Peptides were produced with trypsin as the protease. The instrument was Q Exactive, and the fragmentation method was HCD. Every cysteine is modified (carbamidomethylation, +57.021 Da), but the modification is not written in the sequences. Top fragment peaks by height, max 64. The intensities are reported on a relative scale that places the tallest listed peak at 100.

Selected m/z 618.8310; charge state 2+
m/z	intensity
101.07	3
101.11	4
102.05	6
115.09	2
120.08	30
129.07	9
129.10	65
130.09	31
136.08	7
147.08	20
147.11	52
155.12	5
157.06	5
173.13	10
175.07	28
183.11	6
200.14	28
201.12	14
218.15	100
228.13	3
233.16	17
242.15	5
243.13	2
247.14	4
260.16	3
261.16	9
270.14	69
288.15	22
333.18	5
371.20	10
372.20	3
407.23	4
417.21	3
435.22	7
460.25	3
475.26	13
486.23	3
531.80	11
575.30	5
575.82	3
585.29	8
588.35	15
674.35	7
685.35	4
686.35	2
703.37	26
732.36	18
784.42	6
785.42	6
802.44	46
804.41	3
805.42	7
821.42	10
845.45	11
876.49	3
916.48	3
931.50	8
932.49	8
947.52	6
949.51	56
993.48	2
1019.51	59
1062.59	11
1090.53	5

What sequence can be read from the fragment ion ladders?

The precursor sits at m/z 618.8310 with charge 2+, so the neutral mass is 1235.647 Da.

From the C-terminus, the y series, with water plus one proton (19.018) as its origin:
y1 147.11: +128.09 = K
y2 218.15: +71.04 = A
y3 333.18: +115.03 = D
y5 588.35: +255.17 = perhaps R + V (order unknown)
y6 703.37: +115.02 = D
y7 802.44: +99.07 = V
y8 949.51: +147.07 = F
y9 1062.59: +113.08 = L/I
Gap from the last y ion to MH+: 174.06 = a mass that would fit S + S

The b series is read from the N-terminus and starts from a proton (1.007):
b2 175.07: +174.06 = a mass that would fit S + S
b3 288.15: +113.08 = L/I
b4 435.22: +147.07 = F
b(n) 805.42: +370.20 = a stretch of undetermined residues
b(n) 1019.51: +214.09 = perhaps D + V (order unknown)
Step from the last b ion to MH+ less water: 199.13 = perhaps A + K (order unknown)

Given the precursor mass, the b ion at 805.42 and the y ion at 588.35 break bonds that are 156.11 apart: R
Given the precursor mass, the b ion at 805.42 and the y ion at 333.18 break bonds that are 99.06 apart: V

Result: <174.06>LFVDRVDAK, incomplete where a mass is shown. L is written for L/I.

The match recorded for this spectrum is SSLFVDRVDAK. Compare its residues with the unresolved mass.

174.06 = SS (calculated 174.064)
The whole peptide comes to 1235.651 Da, against 1235.647 measured.

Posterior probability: 99%
Explained peaks:
  218.15 y2
  270.14 b3-H2O
  129.10 y1-H2O
  1019.51 b9
  949.51 y8
  147.11 y1
  802.44 y7
  130.09 y1-NH3
  120.08 F immonium
  175.07 b2
  200.14 y2-H2O
  703.37 y6
  288.15 b3
  147.08 a2
  233.16 int(LF-CO)
  588.35 y5
  201.12 y2-NH3
  475.26 y8++
  531.80 y9++
  1062.59 y9
  371.20 int(VDR)
  261.16 int(LF)
  932.49 y8-NH3
  931.50 y8-H2O
  805.42 b7
  435.22 b4
  784.42 y7-H2O
  785.42 y7-NH3
  333.18 y3
  157.06 b2-H2O
  407.23 a4
  101.11 K immonium
  247.14 int(FV)
  685.35 y6-H2O
  260.16 a3
  417.21 b4-H2O
  686.35 y6-NH3